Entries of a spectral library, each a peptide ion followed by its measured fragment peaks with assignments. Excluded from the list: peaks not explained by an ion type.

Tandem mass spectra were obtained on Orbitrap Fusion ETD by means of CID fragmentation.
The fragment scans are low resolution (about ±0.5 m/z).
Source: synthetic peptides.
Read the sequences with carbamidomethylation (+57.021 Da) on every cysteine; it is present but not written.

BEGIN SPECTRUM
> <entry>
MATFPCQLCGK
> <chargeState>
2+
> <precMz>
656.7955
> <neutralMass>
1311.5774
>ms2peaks
1111.30=2% y9 iso1
1110.35=8% y9
1109.36=5% b9
1010.40=4% y8 iso1
1009.35=15% y8
949.34=4% b8
931.32=3% b8-H2O
863.30=22% y7 iso1
862.33=100% y7
836.20=2% b7
766.23=1% y6 iso1
765.31=3% y6
647.82=79% parent-H2O^2+
555.73=18% y9^2+
546.82=8% y9-H2O^2+
505.28=10% y8^2+
477.20=3% y4
451.11=8% b4
433.07=20% b4-H2O
431.70=18% y7^2+
364.03=7% y3
304.11=8% b3
286.06=11% b3-H2O
END SPECTRUM
Probability correct: 99%